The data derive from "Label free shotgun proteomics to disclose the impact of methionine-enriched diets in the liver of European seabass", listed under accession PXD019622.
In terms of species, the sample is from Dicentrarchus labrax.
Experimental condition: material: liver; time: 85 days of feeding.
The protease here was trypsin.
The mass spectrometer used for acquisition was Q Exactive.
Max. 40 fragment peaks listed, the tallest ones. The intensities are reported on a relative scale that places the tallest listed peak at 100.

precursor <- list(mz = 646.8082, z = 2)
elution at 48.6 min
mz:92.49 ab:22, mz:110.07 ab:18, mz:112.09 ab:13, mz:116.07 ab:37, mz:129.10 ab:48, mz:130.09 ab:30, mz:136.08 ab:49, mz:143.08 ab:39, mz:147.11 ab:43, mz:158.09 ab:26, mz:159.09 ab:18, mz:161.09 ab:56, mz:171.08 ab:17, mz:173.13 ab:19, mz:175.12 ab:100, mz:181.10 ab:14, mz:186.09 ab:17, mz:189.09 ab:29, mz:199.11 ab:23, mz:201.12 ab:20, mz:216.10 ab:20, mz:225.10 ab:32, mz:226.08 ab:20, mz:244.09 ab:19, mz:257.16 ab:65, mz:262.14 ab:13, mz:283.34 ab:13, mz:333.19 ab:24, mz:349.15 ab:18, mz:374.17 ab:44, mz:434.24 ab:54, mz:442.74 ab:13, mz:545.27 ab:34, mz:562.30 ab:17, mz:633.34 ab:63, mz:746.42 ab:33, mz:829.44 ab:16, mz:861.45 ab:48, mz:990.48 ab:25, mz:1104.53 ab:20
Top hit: TSNEDLAQTWK
ID confidence: 99%
Also possible: none in contention
Formula: C55H85N15O21
Theoretical neutral mass: 1291.6044 Da
Mass error: -2.0 ppm
Share of listed intensity explained: 50%
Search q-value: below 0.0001
Species: Dicentrarchus labrax
Precursor neutral mass: 1291.602 Da
Marked peaks: 129.10 -> y(1)-H2O | 130.09 -> y(1)-NH3 | 147.11 -> y(1) | 159.09 -> imm. W | 161.09 -> a(2) | 171.08 -> b(2)-H2O | 189.09 -> b(2) | 216.10 -> internal NE-CO | 226.08 -> internal NE-H2O | 244.09 -> internal NE | 333.19 -> y(2) | 434.24 -> y(3) | 545.27 -> y(4)-NH3 | 562.30 -> y(4) | 633.34 -> y(5) | 746.42 -> y(6) | 861.45 -> y(7) | 990.48 -> y(8) | 1104.53 -> y(9)